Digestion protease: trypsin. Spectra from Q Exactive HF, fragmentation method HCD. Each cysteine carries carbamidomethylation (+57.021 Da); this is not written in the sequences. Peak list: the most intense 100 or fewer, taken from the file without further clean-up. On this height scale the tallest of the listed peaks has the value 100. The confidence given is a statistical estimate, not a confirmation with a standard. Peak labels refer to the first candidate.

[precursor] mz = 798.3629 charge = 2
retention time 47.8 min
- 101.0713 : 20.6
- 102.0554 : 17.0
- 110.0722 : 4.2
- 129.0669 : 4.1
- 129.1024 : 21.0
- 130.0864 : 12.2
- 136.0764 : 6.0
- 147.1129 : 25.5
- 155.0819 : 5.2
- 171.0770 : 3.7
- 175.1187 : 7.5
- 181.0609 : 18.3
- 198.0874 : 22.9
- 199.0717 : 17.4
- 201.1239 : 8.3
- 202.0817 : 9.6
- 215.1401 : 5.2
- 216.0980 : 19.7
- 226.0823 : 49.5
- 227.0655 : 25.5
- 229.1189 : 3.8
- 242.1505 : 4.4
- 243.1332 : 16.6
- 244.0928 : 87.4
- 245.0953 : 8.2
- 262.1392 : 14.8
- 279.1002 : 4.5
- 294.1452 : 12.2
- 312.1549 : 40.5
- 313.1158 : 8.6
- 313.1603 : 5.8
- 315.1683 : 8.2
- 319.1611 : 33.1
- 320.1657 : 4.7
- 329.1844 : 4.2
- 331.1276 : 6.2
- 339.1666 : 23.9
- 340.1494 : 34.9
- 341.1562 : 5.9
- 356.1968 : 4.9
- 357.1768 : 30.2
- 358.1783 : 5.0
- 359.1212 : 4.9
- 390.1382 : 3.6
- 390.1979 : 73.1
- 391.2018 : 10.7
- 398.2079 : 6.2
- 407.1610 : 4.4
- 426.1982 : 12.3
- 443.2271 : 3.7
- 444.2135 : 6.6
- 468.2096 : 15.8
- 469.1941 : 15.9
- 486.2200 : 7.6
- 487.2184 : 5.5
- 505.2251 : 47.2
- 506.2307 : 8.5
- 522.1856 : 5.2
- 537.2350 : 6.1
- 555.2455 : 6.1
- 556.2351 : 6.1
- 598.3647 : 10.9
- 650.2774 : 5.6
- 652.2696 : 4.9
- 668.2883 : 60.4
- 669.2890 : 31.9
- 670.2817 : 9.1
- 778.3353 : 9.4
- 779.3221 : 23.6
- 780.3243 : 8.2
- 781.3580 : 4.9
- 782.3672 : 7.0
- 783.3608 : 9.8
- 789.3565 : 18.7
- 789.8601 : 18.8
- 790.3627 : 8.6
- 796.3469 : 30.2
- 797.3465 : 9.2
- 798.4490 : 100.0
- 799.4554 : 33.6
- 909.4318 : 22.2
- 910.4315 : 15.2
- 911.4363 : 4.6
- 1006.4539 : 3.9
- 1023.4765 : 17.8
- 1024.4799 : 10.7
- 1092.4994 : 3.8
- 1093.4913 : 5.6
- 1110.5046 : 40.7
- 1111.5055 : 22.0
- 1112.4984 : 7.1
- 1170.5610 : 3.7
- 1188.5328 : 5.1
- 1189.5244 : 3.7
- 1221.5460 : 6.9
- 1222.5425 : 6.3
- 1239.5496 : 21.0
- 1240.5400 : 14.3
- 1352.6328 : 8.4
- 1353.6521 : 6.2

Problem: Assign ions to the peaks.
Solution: y1 (147.1129), y2 (262.1392), y3 (319.1611), y4 (390.1979), y5 (505.2251), y6 (668.2883), y7 (796.3469), y8 (909.4318), y9 (1023.4765), y10 (1110.5046), y11 (1239.5496), y12 (1352.6328), b2 (244.0928), b3 (357.1768), b4 (486.2200), y1-18 (129.1024), y1-17 (130.0864), y6-18 (650.2774), y7-18 (778.3353), y7-17 (779.3221), y9-17 (1006.4539), y10-18 (1092.4994), y11-18 (1221.5460), b2-18 (226.0823), b2-17 (227.0655), b3-18 (339.1666), b3-17 (340.1494), b4-18 (468.2096), b4-17 (469.1941), b5-18 (555.2455), b7-18 (782.3672), a1 (101.0713), a2 (216.0980), a3 (329.1844), p-18(2+) (789.3565), internal AG (129.0669), internal DI-28 (201.1239), internal SN (202.0817), internal IE-28 (215.1401), internal DI (229.1189), internal LQ (242.1505), internal IE (243.1332), internal ESN-18 (313.1158), internal SNL (315.1683), internal ESN (331.1276), internal DAGD (359.1212), internal SNLQ (443.2271), immonium E (102.0554), immonium Y (136.0764), b2 13C (245.0953), y3 13C (320.1657), b3-17 13C (341.1562), b3 13C (358.1783), y4 13C (391.2018), y5 13C (506.2307), y6 13C (669.2890), y7-17 13C (780.3243), p-18(2+) 13C (789.8601), p-18(2+) 13C2 (790.3627), y7 13C (797.3465), y8 13C (910.4315), y8 13C2 (911.4363), y9 13C (1024.4799), y10 13C (1111.5055), y11-18 13C (1222.5425)

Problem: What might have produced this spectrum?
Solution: QDIESNLQYDAGDK
Certainty: very high

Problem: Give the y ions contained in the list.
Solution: y1, y2, y3, y4, y5, y6, y7, y8, y9, y10, y11 and y12.